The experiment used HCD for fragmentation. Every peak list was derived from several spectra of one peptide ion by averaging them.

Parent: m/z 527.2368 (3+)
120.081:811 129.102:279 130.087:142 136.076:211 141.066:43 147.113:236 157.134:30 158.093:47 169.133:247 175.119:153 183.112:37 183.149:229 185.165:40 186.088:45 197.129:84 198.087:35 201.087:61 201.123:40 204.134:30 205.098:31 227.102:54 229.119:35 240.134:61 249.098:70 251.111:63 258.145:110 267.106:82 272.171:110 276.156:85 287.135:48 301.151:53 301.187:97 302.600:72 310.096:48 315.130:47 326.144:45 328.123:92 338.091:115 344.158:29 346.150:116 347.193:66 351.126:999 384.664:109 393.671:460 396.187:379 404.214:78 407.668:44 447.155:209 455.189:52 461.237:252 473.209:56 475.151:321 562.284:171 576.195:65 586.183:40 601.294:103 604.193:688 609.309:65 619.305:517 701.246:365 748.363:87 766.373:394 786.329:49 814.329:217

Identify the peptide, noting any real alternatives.
1) C[Pyro-carbamidomethyl]GHHEPIFGTGGAEK (confidence 0.99)

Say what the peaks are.
- y1, 147.113
- y2, 276.156
- y3, 347.193
- y4, 404.214
- y5, 461.237
- y6, 562.284
- y7, 619.305
- y8, 766.373
- b3, 338.091
- b4, 475.151
- b5, 604.193
- b5 2+, 302.600
- b6, 701.246
- b6 2+, 351.126
- b7, 814.329
- b7 2+, 407.668
- y1-H2O, 129.102
- y1-NH3, 130.087
- y2-H2O, 258.145
- y7-H2O, 601.294
- y7-H2O 2+, 301.151
- y8-H2O, 748.363
- b5-H2O, 586.183
- a3, 310.096
- a4, 447.155
- a5, 576.195
- a7, 786.329
- internal-GGA, 186.088
- internal-AE, 201.087
- internal-FG, 205.098
- internal-EP, 227.102
- internal-HE-H2O, 249.098
- internal-HE, 267.106
- internal-TGGA, 287.135
- internal-GGAE, 315.130
- F immonium, 120.081

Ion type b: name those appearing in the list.
b3, b4, b5, b6 and b7.

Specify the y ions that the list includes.
y1, y2, y3, y4, y5, y6, y7 and y8.

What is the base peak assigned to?
The annotation at m/z 351.126 is b6 2+, which stands for the first 6 residues (CGHHEP), charge 2+.